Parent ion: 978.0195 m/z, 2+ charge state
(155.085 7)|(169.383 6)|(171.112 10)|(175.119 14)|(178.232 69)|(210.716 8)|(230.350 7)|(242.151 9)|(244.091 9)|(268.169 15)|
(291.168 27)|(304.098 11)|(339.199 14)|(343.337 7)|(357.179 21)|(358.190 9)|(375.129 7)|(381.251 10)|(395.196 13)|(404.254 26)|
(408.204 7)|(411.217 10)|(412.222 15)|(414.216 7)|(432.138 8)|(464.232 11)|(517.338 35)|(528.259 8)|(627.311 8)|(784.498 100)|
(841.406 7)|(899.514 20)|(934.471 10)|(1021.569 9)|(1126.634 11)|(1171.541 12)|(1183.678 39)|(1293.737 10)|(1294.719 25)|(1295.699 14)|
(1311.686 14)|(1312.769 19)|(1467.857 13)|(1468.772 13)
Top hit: LGADMGVQGNLDPAVLLGSK (prob. 99%)
Modified residues: none | Error: +2.6 ppm | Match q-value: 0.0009 | Source protein: Uncharacterized protein (I4F81_004203, A0ACC3BVX3) | Location: 346-365 | Precursor neutral mass: 1954.024 Da
Interpreted peaks:
ion	m/z
b2	171.11
b3	242.15
internal PAV	268.17
y3	291.17
internal DMG	304.10
b4	357.18
internal PAVL	381.25
y4	404.25
y5	517.34
y8	784.50
y9	899.51
b12	1171.54
y12	1183.68
y13-H2O	1293.74
y13-NH3	1294.72

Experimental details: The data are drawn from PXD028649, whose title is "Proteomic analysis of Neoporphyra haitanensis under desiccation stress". The sample under study is from Pyropia haitanensis. Sample details: material: thalli; treatment: hydrated (control). The proteins were cleaved with trypsin. The mass spectrometer used was Orbitrap Fusion Lumos, with HCD as the fragmentation method.